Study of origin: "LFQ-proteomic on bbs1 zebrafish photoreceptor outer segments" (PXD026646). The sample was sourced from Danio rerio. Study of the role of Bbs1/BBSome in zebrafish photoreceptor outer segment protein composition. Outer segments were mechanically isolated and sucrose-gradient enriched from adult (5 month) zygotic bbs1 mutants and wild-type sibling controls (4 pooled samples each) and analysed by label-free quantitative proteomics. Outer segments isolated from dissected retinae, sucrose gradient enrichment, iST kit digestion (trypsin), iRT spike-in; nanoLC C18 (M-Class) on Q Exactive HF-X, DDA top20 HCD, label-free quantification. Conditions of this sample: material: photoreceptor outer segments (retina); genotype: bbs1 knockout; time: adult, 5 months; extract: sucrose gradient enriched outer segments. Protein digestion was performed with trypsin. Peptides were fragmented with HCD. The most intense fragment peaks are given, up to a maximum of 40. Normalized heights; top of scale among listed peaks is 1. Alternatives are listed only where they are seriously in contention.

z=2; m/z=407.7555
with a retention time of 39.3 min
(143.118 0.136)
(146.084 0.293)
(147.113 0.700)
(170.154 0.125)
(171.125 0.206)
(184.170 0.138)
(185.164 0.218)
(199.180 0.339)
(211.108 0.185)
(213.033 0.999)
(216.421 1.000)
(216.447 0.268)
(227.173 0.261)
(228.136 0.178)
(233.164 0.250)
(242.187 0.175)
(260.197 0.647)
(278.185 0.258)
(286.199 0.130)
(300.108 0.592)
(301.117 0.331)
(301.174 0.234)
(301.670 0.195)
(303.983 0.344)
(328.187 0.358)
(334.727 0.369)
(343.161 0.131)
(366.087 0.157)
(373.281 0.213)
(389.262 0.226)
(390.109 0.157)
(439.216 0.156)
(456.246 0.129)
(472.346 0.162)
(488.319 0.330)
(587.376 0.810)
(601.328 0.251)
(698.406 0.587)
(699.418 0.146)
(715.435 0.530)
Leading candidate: VQDVLLK
Est. probability: 99%
Next best: none
Molecular formula: C37H67N9O11
Calculated mass: 813.4960 Da
Bonds covered: 6 of 6
Source protein: Hypoxia up-regulated protein 1 (hyou1, Q7ZUW2)
Location: 382-388
Species: Danio rerio
Observed mass: 813.496 Da
Order taken from the database: none
Explained peaks:
y1 147.11
y2 260.20
y3 373.28
y4 472.35
y5 587.38
y6 715.44
b2 228.14
b3 343.16
y2-H2O 242.19
y6-NH3 698.41
b2-NH3 211.11
int DVL 328.19
int QDVL 456.25